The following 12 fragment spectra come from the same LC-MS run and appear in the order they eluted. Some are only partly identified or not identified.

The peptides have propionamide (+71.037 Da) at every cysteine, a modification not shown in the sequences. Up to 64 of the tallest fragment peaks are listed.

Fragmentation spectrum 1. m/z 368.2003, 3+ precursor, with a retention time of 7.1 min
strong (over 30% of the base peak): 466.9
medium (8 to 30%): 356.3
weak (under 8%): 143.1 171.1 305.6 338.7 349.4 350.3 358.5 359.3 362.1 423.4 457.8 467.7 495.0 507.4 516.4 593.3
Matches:
  AVSTGGTRPEK | 85%
Precursor mass error: +1.1 ppm
Explained intensity: 89%
Ion assignments: a2 (143.1), b2 (171.1), y3-NH3 (356.3), y9-H2O++ (457.8), y9++ (466.9), y10-H2O++ (507.4), y10++ (516.4)

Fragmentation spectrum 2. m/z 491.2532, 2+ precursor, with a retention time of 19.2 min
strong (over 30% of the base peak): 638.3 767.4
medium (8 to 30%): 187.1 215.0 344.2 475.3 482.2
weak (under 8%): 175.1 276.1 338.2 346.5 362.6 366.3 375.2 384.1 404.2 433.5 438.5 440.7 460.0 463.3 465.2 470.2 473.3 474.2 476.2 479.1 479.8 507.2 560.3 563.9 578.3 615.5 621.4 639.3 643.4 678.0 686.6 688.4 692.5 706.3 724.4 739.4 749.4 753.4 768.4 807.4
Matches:
  TLEYAQTR | 99%
Precursor mass error: -0.9 ppm
Explained intensity: 84%
Ion assignments: a2 (187.1), b2 (215.0), y2 (276.1), b3 (344.2), y6++ (384.1), y3 (404.2), y7++ (440.7), y4 (475.3), y4 13C (476.2), precursor-H2O++ (482.2), b4 (507.2), b5-H2O (560.3), b5 (578.3), y5 (638.3), y5 13C (639.3), b6 (706.3), y6-H2O (749.4), y6 (767.4), y6 13C (768.4), b7 (807.4)

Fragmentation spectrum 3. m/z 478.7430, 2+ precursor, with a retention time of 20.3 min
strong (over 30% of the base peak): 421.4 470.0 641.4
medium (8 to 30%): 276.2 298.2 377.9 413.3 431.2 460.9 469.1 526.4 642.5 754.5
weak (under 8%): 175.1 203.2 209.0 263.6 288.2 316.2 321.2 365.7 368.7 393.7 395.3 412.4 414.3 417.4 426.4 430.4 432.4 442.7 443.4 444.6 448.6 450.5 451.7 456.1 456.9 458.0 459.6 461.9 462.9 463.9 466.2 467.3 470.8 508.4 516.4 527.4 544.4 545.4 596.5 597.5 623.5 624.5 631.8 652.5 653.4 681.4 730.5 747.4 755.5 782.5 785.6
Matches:
  DSLDIHTR | 99%
Precursor mass error: -0.9 ppm
Explained intensity: 70%
Ion assignments: b2 (203.2), y2 (276.2), a3 (288.2), b3-H2O (298.2), b3 (316.2), y6++ (377.9), y3-H2O (395.3), y3 (413.3), y3 13C (414.3), y7++ (421.4), b4 (431.2), b4 13C (432.4), precursor-H2O++ (470.0), y4-H2O (508.4), a5 (516.4), y4 (526.4), y4 13C (527.4), b5 (544.4), y5-H2O (623.5), y5 (641.4), y5 13C (642.5), b6 (681.4), y6 (754.5), y6 13C (755.5), b7 (782.5)

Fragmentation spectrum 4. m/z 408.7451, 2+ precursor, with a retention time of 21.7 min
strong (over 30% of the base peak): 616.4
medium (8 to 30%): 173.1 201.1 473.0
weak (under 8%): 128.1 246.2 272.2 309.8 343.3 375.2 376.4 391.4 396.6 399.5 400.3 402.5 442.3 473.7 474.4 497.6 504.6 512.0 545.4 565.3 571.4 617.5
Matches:
  SIAAVEVK | 99%
Precursor mass error: +0.5 ppm
Explained intensity: 83%
Ion assignments: a2 (173.1), b2 (201.1), y2 (246.2), b3 (272.2), b4 (343.3), y3 (375.2), b5 (442.3), y4 (474.4), y5 (545.4), b6 (571.4), y6 (616.4), y6 13C (617.5)

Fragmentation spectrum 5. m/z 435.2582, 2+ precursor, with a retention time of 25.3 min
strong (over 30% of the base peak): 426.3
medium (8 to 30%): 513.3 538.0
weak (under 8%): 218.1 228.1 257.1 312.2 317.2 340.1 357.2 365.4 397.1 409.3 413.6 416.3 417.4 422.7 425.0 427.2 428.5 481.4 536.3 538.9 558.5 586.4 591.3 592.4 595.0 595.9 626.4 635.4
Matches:
  QDIPVVAK | 99%
Precursor mass error: +0.0 ppm
Explained intensity: 72%
Ion assignments: y5++ (257.1), b3-NH3 (340.1), y4 (416.3), precursor-H2O++ (426.3), y5 (513.3), y6 (626.4), b6-NH3 (635.4)

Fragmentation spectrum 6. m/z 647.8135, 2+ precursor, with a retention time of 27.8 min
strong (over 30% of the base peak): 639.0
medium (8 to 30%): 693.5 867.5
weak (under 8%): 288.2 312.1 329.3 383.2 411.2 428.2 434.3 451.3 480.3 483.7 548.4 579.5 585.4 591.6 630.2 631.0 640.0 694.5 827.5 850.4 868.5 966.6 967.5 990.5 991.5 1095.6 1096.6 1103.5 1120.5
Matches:
  QAEVCNQYLR | 99%
Precursor mass error: -0.9 ppm
Explained intensity: 88%
Ion assignments: y2 (288.2), b3-NH3 (312.1), b3 (329.3), b4-NH3 (411.2), y3 (451.3), y7++ (483.7), y4 (579.5), precursor-H2O++ (639.0), y5 (693.5), y5 13C (694.5), b7-NH3 (827.5), y6 (867.5), y6 13C (868.5), y7 (966.6), y7 13C (967.5), b8-NH3 (990.5), b8-NH3 13C (991.5), y8 (1095.6), y8 13C (1096.6)

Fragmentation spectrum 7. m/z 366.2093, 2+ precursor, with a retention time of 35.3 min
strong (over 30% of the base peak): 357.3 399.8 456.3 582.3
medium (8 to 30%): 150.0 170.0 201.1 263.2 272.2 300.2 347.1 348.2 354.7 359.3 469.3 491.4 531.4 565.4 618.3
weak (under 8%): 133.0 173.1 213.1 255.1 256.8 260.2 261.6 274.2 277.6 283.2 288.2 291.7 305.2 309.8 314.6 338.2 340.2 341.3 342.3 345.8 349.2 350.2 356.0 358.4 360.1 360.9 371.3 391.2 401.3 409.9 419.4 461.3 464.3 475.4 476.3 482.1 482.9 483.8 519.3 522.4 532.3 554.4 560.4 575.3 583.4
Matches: not identified

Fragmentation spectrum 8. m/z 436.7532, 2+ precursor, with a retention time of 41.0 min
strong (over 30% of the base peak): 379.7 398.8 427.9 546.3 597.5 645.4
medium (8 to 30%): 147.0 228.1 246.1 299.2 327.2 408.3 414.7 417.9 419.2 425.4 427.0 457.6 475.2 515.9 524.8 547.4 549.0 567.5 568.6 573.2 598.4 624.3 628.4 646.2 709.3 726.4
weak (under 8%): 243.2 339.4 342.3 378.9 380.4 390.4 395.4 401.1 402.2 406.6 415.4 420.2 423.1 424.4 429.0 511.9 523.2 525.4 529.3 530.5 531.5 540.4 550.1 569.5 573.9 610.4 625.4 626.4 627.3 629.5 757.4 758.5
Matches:
  GGLVNWVK | 90%
Precursor mass error: +0.3 ppm
Explained intensity: 50%
Ion assignments: y1 (147.0), b3 (228.1), y2 (246.1), a4 (299.2), b4 (327.2), y6++ (379.7), y7++ (408.3), b5-H2O (423.1), precursor-H2O++ (427.9), y4-NH3 (529.3), y4 (546.3), y4 13C (547.4), b6-NH3 (610.4), b6 (627.3), y5 (645.4), y5 13C (646.2), b7-NH3 (709.3), b7 (726.4), y6 (758.5)

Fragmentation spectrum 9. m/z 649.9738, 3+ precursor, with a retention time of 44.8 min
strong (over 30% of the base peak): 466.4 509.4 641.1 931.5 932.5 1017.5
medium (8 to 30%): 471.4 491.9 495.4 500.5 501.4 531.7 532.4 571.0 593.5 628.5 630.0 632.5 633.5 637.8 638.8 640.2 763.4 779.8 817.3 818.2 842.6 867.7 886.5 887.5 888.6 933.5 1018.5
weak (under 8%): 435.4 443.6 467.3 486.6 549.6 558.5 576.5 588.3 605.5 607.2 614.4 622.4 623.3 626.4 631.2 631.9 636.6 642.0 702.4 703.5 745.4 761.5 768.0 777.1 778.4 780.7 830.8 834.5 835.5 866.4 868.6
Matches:
  WQKNESLMPADPAMMAK | 90%
Precursor mass error: -2.9 ppm
Explained intensity: 51%
Ion assignments: y9++ (466.4), b8-H2O++ (500.5), b8++ (509.4), y10++ (531.7), b10++ (593.5), y12++ (631.9), y7 (763.4), y8 (834.5), y8 13C (835.5), b7 (886.5), b7 13C (887.5), y9 (931.5), y9 13C (932.5), b8 (1017.5), b8 13C (1018.5)

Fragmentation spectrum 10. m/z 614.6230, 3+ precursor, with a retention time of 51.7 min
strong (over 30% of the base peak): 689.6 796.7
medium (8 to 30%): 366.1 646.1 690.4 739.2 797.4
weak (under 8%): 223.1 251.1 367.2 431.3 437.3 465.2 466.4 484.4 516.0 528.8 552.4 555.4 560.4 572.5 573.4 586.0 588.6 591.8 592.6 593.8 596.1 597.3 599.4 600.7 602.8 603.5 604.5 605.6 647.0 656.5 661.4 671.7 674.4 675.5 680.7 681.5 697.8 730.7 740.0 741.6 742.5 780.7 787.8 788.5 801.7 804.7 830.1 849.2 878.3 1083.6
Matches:
  SYDVSFINFNGTNAHR | 90%
Precursor mass error: -1.1 ppm
Explained intensity: 65%
Ion assignments: a2 (223.1), b2 (251.1), b3 (366.1), b3 13C (367.2), b4 (465.2), y9++ (516.0), y10++ (572.5), y11++ (646.1), y12++ (689.6), y13++ (739.2), y14++ (796.7)

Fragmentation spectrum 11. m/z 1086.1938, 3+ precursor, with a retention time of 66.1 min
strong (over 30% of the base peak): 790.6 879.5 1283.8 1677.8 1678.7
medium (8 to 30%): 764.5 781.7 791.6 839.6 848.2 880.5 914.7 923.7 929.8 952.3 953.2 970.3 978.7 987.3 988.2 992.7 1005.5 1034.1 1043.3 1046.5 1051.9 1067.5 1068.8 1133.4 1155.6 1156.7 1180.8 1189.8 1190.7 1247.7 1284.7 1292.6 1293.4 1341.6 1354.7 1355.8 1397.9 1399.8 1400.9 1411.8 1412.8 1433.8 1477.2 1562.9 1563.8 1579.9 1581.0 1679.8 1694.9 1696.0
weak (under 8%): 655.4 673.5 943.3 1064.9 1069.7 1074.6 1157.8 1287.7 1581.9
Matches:
  AIHTSYPSNLSDLYDPAGAQYIDSTLASGTK | 99%
Precursor mass error: +0.7 ppm
Explained intensity: 73%
Ion assignments: b6-H2O (655.4), b6 (673.5), y8 (764.5), y16++ (790.6), y17++ (848.2), y9 (879.5), y9 13C (880.5), b17-H2O++ (914.7), b17++ (923.7), y18++ (929.8), b18++ (952.3), b19-H2O++ (978.7), y10 (992.7), b20++ (1051.9), b10-NH3 (1067.5), b21++ (1133.4), y11 (1155.6), y11 13C (1156.7), b22-H2O++ (1180.8), b22++ (1189.8), y12 (1283.8), y12 13C (1284.7), y25++ (1292.6), y13 (1354.7), y13 13C (1355.8), b26++ (1397.9), b13 (1399.8), b13 13C (1400.9), y14 (1411.8), y14 13C (1412.8), b14 (1562.9), b14 13C (1563.8), y16 (1579.9), y16 13C (1581.0), b15 (1677.8), b15 13C (1678.7), y17 (1694.9), y17 13C (1696.0)

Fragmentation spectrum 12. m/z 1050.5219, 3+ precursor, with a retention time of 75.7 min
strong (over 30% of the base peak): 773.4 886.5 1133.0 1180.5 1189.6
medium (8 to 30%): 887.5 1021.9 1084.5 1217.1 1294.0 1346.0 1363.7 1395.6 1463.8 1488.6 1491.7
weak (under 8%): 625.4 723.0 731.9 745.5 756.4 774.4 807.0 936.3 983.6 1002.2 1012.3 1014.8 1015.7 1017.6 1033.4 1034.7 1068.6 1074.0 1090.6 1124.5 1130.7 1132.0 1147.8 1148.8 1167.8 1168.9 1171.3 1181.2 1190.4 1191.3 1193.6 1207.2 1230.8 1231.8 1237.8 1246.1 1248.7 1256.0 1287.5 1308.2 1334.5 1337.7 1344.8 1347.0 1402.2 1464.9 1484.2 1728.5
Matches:
  TDIESNIPLALDLYEVDTGGFPASLDDLR | 90%
Precursor mass error: -0.4 ppm
Explained intensity: 61%
Ion assignments: y14++ (731.9), b7-NH3 (756.4), b7 (773.4), b7 13C (774.4), y8 (886.5), y8 13C (887.5), b9 (983.6), b18++ (1002.2), b19-H2O++ or b19-NH3++ (1021.9), y20++ (1084.5), y10 (1090.6), b21++ (1133.0), b11 (1167.8), b11 13C (1168.9), y22++ (1189.6), y12 (1248.7), y24-H2O++ or y24-NH3++ (1294.0), y25++ (1346.0), y13 (1363.7), b13 (1395.6), b28++ (1488.6)

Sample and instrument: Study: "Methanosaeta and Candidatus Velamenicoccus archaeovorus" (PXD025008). Sample details: run type: fraction series; organism: Methanosaeta and Candidatus Velamenicoccus archaeovorus (enrichment culture); material: cells; medium: methanogenic medium with limonene as carbon source; fraction: gel slice 10. Protease: trypsin. MS2 spectra: CID, acquired on LTQ Orbitrap Velos. Fragment tolerance: 0.5 m/z.